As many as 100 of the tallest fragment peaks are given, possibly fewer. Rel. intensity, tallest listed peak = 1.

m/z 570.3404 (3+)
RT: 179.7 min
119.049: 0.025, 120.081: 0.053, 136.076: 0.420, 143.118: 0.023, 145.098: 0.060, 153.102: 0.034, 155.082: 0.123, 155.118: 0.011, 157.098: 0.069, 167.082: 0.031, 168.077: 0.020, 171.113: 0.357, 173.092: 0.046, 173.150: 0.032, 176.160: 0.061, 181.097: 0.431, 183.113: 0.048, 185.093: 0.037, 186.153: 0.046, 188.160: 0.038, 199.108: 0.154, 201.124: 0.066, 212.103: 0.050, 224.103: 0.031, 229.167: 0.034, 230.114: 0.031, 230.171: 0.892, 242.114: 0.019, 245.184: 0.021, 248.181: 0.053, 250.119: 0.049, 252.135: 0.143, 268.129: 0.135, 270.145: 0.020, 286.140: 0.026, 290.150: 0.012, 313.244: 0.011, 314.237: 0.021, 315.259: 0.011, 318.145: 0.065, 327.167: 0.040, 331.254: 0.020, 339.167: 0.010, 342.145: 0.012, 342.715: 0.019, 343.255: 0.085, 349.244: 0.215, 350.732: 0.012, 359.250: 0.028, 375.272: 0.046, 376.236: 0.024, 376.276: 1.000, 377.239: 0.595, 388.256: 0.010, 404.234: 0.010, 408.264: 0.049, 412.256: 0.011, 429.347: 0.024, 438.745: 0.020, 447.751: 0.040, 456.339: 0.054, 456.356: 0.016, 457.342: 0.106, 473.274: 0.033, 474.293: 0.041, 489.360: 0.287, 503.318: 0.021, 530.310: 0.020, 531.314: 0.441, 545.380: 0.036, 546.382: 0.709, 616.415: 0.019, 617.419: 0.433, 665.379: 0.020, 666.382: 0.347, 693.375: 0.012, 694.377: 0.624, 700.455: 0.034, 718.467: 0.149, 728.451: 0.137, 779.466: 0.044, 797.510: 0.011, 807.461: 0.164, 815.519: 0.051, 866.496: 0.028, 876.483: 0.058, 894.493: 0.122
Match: (+229.16)-FPGYLSPTAGLK(+229.16) 0.99
Modified residues: a TMT 6/10/11-plex tag on the N-terminus and a TMT 6/10/11-plex tag on K12 | Formula: C76[13C]8H131N15[15N]2O20 | Monoisotopic mass: 1707.9965 Da | Explained intensity: 87% | Organism: Emiliania huxleyi | Order not shown by the fragments: none
Fragment annotation: 120.081 imm(F); 136.076 imm(Y); 143.118 internal-GL-CO; 145.098 internal-TA-CO; 155.082 internal-PG; 157.098 internal-SP-CO; 167.082 internal-SP-H2O; 171.113 internal-GL; 173.092 internal-TA; 181.097 internal-PT-H2O; 183.113 internal-LS-H2O; 185.093 internal-SP; 199.108 internal-PT; 201.124 internal-LS; 212.103 internal-TAG-H2O; 230.114 internal-TAG; 230.171 whole tag; 245.184 y2 2+; 252.135 internal-PTA-H2O; 268.129 internal-SPT-H2O; 270.145 internal-PTA; 286.140 internal-SPT; 318.145 internal-PGY; 327.167 internal-PTAG; 349.244 a1; 350.732 y5-H2O 2+; 359.250 y1-NH3; 376.276 y1; 377.239 b1; 408.264 y6 2+; 474.293 b2; 489.360 y2; 503.318 a3; 531.314 b3; 546.382 y3; 617.419 y4; 666.382 a4; 694.377 b4; 700.455 y5-H2O; 718.467 y5; 779.466 a5; 797.510 y6-H2O; 807.461 b5; 815.519 y6; 866.496 a6; 876.483 b6-H2O; 894.493 b6

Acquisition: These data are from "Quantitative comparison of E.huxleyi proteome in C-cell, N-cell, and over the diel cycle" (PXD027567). Species: Emiliania huxleyi. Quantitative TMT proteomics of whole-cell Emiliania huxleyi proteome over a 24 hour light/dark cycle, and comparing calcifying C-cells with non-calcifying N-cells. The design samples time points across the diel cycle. Digestion enzyme: trypsin. Fragmentation: HCD; instrument: Q Exactive HF.